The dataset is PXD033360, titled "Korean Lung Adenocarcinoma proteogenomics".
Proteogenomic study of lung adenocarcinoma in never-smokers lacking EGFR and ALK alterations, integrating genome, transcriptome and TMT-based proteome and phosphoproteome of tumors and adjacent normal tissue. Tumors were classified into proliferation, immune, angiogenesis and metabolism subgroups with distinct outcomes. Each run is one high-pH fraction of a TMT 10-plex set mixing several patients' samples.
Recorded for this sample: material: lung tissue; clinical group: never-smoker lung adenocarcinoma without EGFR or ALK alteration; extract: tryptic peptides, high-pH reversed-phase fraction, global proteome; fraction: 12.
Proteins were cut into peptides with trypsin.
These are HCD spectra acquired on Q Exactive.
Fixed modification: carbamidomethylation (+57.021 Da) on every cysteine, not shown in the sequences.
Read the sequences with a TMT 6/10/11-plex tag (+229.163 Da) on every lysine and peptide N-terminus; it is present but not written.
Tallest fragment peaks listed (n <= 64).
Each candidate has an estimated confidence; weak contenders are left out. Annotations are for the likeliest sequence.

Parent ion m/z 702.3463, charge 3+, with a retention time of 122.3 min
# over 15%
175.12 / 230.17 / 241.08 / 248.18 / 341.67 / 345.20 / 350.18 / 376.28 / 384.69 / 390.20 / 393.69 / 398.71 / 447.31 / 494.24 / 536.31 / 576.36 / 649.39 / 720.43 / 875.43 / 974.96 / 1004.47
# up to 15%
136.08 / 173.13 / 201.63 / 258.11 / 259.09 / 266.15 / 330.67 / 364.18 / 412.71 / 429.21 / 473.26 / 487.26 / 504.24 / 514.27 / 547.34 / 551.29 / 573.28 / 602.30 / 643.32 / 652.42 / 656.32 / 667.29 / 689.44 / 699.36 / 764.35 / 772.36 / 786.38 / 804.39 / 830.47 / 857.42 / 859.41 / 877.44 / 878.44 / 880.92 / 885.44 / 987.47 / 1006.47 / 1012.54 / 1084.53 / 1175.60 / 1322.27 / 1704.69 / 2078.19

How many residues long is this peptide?
16 amino acid residues.

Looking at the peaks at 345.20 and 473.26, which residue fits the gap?
Between the peaks lies a gap of 128.06, matching glutamine (Q), for which the residue mass is 128.06.

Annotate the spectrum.
230.17 -> intact tag | 175.12 -> y1 | 1004.47 -> b7 | 345.20 -> b1 | 875.43 -> b6 | 772.36 -> y6-NH3 | 804.39 -> b5 | 602.30 -> b3 | 487.26 -> y8^2 | 880.92 -> y15^2 | 786.38 -> b5-H2O | 473.26 -> b2 | 885.44 -> y7-NH3 | 551.29 -> y9^2 | 1084.53 -> y9-NH3 | 643.32 -> y5-NH3 | 857.42 -> b6-H2O | 201.63 -> y3^2 | 266.15 -> y4^2 | 330.67 -> y5^2 | 514.27 -> y4-NH3

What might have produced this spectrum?
DQETTAEQALEEEARR
P(correct): 0.99